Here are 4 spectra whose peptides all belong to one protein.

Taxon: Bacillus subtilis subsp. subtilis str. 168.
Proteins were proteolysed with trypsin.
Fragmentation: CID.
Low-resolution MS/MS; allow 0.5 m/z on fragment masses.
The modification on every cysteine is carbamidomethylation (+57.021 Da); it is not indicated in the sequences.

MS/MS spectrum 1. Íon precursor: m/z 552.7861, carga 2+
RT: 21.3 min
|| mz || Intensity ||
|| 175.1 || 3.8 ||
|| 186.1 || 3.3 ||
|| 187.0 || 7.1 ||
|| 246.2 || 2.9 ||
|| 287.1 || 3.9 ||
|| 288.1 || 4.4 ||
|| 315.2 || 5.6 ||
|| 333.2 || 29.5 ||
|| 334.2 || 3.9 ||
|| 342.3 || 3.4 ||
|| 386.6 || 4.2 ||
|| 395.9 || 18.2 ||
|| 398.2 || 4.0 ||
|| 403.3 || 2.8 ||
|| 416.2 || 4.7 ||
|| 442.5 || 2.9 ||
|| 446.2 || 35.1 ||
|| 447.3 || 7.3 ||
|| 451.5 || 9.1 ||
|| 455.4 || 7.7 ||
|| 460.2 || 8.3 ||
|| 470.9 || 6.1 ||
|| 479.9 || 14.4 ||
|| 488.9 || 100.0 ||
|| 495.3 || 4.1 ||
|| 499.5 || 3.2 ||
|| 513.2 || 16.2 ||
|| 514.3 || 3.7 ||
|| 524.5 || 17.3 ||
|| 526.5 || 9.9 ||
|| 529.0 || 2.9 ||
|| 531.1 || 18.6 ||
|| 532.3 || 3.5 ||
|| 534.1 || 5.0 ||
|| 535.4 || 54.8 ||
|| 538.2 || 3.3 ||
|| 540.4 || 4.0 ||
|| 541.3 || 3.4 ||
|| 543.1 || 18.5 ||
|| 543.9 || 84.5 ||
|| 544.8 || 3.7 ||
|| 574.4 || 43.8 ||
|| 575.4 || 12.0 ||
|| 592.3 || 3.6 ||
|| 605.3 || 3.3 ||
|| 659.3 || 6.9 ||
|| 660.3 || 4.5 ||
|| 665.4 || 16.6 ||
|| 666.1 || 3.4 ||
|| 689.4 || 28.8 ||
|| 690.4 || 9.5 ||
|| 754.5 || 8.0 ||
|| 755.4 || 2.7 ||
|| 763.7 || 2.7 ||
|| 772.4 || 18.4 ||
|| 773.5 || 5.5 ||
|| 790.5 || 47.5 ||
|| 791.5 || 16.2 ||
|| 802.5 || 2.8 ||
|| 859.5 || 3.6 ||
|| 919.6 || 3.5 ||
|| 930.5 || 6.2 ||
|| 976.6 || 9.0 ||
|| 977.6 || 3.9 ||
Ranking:
- GAGETDKISAR - confident, 99%
Peak assignments: 175.1 = y1 | 186.1 = b3 | 246.2 = y2 | 287.1 = a4 | 333.2 = y3 | 395.9 = y7^2 | 398.2 = b5-18 | 416.2 = b5 | 446.2 = y4 | 447.3 = y4 iso1 | 451.5 = y8-18^2 | 460.2 = y8^2 | 479.9 = y9-18^2 | 488.9 = y9^2 | 513.2 = b6-18 | 514.3 = b6-18 iso1 | 524.5 = y10^2 | 531.1 = b6 | 532.3 = b6 iso1 | 543.9 = precursor-18^2 | 574.4 = y5 | 575.4 = y5 iso1 | 659.3 = b7 | 689.4 = y6 | 690.4 = y6 iso1 | 754.5 = b8-18 | 772.4 = b8 | 773.5 = b8 iso1 | 790.5 = y7 | 791.5 = y7 iso1 | 859.5 = b9 | 919.6 = y8 | 930.5 = b10 | 976.6 = y9 | 977.6 = y9 iso1

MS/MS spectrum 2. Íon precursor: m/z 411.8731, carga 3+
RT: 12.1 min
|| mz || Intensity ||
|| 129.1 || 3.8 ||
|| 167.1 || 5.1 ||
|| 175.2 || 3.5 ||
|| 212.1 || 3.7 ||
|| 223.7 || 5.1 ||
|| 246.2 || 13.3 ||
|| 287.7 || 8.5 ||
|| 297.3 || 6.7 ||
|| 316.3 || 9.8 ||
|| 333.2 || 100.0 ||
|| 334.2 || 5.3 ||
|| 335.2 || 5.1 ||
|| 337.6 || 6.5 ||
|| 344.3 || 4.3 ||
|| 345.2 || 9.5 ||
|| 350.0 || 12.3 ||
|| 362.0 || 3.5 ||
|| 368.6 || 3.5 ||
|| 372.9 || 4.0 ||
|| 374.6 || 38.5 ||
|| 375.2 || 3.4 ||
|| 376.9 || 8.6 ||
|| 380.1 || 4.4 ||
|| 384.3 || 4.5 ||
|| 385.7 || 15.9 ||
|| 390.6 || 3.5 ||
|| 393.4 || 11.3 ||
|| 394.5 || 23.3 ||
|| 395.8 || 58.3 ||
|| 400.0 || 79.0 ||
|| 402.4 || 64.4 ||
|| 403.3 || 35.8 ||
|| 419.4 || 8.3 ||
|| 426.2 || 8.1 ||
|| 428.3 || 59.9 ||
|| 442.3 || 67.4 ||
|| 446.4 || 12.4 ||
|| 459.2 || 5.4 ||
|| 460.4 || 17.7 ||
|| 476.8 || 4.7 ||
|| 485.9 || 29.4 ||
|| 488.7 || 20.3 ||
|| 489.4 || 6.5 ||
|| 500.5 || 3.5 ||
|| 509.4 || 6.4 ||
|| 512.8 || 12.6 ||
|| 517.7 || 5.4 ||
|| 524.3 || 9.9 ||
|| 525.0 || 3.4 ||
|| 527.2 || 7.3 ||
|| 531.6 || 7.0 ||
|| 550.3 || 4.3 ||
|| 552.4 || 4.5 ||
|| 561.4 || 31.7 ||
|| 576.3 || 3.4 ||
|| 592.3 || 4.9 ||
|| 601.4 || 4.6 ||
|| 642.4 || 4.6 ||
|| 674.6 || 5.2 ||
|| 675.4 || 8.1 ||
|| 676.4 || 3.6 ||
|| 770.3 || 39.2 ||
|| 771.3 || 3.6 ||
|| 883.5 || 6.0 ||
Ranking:
- EGAGETDKISAR - confident, 99%
Peak assignments: 175.2 = y1 | 246.2 = y2 | 287.7 = y5^2 | 333.2 = y3 | 345.2 = y6^2 | 350.0 = y10^3 | 385.7 = b8-18^2 | 394.5 = b8^2 | 395.8 = y7^2 | 426.2 = b5-18 | 442.3 = b9-18^2 | 446.4 = y4 | 460.4 = y8^2 | 485.9 = b10-18^2 | 488.7 = y9^2 | 524.3 = y10^2 | 527.2 = b6-18

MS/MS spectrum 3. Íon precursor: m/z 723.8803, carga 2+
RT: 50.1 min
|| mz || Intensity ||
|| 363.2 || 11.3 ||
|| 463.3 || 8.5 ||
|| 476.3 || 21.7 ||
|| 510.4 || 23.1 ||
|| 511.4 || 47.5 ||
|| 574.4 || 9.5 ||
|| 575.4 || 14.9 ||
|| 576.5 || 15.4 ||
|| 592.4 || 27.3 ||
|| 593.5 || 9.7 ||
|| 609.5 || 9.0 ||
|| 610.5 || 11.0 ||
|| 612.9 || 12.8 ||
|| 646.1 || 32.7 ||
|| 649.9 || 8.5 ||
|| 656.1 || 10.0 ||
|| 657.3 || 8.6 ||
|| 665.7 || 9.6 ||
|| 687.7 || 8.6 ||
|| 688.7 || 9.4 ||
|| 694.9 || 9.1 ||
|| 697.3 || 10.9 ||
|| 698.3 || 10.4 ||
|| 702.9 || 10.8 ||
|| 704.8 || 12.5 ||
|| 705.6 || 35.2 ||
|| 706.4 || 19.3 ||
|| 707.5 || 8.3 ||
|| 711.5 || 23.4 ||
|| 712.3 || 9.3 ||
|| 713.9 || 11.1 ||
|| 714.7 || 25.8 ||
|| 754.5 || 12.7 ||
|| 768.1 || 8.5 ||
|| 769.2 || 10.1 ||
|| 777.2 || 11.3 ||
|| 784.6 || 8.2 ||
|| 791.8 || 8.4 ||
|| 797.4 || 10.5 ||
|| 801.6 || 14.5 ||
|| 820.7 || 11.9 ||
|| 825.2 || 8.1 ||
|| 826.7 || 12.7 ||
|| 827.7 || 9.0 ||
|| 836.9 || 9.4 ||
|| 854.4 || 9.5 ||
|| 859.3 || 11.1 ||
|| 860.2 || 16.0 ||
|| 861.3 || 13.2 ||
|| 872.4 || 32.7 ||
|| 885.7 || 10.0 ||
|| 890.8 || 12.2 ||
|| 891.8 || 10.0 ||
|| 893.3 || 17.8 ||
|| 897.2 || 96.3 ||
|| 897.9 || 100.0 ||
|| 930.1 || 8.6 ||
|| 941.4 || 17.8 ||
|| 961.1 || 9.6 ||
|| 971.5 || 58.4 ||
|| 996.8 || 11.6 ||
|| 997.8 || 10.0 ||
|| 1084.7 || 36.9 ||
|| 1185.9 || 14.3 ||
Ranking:
- KAMLEDIAVLTGGE - confident, 99%
Peak assignments: 363.2 = y4 | 476.3 = y5 | 575.4 = y6 | 646.1 = y7 | 801.6 = b7 | 872.4 = b8 | 971.5 = b9 | 1084.7 = b10 | 1185.9 = b11

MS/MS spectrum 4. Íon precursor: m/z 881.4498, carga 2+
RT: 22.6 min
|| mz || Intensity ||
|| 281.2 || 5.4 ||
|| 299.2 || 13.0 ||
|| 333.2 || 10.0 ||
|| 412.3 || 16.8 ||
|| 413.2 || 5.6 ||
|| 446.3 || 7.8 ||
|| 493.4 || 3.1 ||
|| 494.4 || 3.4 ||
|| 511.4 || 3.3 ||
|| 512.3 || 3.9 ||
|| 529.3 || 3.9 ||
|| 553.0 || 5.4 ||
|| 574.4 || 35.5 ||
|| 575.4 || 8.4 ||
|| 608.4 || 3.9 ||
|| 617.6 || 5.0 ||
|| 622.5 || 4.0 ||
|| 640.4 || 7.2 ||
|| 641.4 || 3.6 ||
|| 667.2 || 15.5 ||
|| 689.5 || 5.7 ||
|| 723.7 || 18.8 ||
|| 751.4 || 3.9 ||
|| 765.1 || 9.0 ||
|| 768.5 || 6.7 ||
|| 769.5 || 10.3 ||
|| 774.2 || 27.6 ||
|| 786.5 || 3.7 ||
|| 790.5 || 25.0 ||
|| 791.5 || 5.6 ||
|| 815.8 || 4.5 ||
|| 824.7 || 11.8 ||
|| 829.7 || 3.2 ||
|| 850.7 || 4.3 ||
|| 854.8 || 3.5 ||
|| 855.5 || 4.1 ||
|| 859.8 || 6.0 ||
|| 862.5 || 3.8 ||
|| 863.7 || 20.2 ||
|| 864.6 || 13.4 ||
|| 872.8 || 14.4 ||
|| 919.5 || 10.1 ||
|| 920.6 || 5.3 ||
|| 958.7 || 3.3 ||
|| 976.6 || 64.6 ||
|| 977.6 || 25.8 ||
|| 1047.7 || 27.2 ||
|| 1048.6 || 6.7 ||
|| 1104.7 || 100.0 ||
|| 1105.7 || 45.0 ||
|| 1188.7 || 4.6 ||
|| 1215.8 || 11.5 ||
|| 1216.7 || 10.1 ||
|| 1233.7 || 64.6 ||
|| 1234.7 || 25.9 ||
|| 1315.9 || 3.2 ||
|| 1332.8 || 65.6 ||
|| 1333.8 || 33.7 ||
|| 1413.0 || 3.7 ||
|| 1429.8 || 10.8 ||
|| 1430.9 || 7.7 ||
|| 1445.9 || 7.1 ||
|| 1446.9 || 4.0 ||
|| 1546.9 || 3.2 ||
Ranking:
- NTTIVEGAGETDKISAR - confident, 99%
Peak assignments: 299.2 = b3-18 | 333.2 = y3 | 412.3 = b4-18 | 446.3 = y4 | 511.4 = b5-18 | 512.3 = b5-17 | 529.3 = b5 | 553.0 = y11^2 | 574.4 = y5 | 575.4 = y5 iso1 | 608.4 = y12-18^2 | 617.6 = y12^2 | 640.4 = b6-18 | 667.2 = y13^2 | 689.5 = y6 | 723.7 = y14^2 | 765.1 = y15-18^2 | 768.5 = b8-18 | 769.5 = b8-17 | 774.2 = y15^2 | 786.5 = b8 | 790.5 = y7 | 791.5 = y7 iso1 | 824.7 = y16^2 | 872.8 = precursor-18^2 | 919.5 = y8 | 920.6 = y8 iso1 | 976.6 = y9 | 977.6 = y9 iso1 | 1047.7 = y10 | 1048.6 = y10 iso1 | 1104.7 = y11 | 1105.7 = y11 iso1 | 1188.7 = b12 | 1215.8 = y12-18 | 1233.7 = y12 | 1234.7 = y12 iso1 | 1332.8 = y13 | 1333.8 = y13 iso1 | 1429.8 = b14 | 1430.9 = b14 iso1 | 1445.9 = y14 | 1446.9 = y14 iso1 | 1546.9 = y15

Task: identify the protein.
Chaperonin GroEL (groEL, P28598).

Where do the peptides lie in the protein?
KAMLEDIAVLTGGE (284-297), NTTIVEGAGETDKISAR (327-343), EGAGETDKISAR (332-343), GAGETDKISAR (333-343).

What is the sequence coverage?
That is 31 of 544 residues, so 6%.